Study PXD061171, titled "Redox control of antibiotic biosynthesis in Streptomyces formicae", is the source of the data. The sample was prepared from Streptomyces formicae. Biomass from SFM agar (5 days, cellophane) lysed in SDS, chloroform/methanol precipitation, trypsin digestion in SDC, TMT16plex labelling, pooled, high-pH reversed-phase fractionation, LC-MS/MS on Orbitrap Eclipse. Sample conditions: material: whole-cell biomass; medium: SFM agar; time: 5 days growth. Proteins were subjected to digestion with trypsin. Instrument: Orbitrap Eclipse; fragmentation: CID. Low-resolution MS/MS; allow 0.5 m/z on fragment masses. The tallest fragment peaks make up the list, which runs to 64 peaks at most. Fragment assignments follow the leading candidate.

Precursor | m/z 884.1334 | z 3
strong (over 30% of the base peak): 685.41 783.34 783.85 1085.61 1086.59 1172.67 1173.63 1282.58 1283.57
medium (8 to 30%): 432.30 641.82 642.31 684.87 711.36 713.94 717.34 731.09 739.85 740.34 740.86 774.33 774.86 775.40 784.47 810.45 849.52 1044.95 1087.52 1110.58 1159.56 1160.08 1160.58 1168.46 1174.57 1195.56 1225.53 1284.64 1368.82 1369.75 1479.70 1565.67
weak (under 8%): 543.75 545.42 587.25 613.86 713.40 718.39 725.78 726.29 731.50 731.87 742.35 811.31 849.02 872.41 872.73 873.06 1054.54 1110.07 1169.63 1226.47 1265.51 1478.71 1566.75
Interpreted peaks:
432.30: y4
545.42: y5
641.82: b9(2+)
684.87: y14(2+)
711.36: b3
713.40: y15(2+)
717.34: y7
718.39: y7 M+1
731.09: b11-18(2+)
740.34: b11(2+)
774.33: b12-18(2+)
783.85: b12(2+)
810.45: b4
811.31: b4 M+1
1054.54: b6
1085.61: y11
1086.59: y11 M+1
1110.07: b19(2+)
1160.08: b20(2+)
1168.46: b7
1169.63: b7 M+1
1172.67: y12
1195.56: b21(2+)
1225.53: b8
1226.47: b8 M+1
1265.51: b9-17
1282.58: b9
1283.57: b9 M+1
1368.82: y14
1369.75: y14 M+1
1478.71: b11
1565.67: b12
1566.75: b12 M+1
Sequences that fit: {"(+304.21)-C(+57.02)FVVDENGGPVSPSAITALVASR": "firm"}
Calculated mass: 2649.3757 Da
Precursor error: +1.0 ppm
Intensity explained: 59%
Bond coverage: 13 of 22
Taxon: Streptomyces formicae
Order taken from the database: C1-V3, D5-E6, P10-V11, P13-I16, T17-A18, S22-R23